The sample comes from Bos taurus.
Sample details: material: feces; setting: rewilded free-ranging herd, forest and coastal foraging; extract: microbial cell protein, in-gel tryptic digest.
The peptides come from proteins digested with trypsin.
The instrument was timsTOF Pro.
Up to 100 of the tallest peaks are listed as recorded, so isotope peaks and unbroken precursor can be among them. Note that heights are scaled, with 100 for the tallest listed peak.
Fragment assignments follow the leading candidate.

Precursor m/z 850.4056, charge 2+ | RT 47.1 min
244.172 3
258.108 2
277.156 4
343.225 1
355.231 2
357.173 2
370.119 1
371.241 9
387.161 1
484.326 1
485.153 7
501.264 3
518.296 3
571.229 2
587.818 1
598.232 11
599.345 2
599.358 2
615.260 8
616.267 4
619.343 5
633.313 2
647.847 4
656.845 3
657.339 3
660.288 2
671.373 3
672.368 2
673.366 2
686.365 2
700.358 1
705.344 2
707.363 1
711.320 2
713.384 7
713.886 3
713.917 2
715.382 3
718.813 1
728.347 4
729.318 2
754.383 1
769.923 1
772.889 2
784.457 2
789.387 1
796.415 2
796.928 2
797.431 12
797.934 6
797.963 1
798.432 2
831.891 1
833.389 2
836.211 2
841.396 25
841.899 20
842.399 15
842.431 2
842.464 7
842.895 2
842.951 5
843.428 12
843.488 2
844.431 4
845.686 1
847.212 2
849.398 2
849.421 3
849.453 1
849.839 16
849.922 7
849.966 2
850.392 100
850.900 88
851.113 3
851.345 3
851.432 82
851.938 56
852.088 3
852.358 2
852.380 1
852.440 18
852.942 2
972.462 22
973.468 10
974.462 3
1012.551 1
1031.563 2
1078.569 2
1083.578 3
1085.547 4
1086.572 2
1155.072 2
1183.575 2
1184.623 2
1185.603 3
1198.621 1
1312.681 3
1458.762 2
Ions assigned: b2 at 258.108, b3-NH3 at 370.119, y3 at 371.241, y4 at 484.326, b4-NH3 at 485.153, b5-NH3 at 598.232, y5 at 599.345, b5 at 615.260, b5 13C at 616.267, b6-NH3 at 711.320, b6 at 728.347, precursor-H2O++ at 841.396, precursor-H2O++ 13C at 841.899, precursor-H2O++ 13C2 at 842.399, precursor-H2O++ 13C3 at 842.895, y7 at 843.428, y7 13C at 844.431, y8 at 972.462, y8 13C at 973.468, y9 at 1085.547, y10 at 1198.621
Putative peptide: QEEDLIEEDDIPVR - secure
Mods: none
Formula: C71H114N18O30
Monoisotopic mass: 1698.7948 Da
Precursor mass error: +1.1 ppm
Intensity explained: 23%
Observed mass: 1698.797 Da
Order not fixed by the main ion series: Q1-E2, E3-D4, E8-D9, P12-R14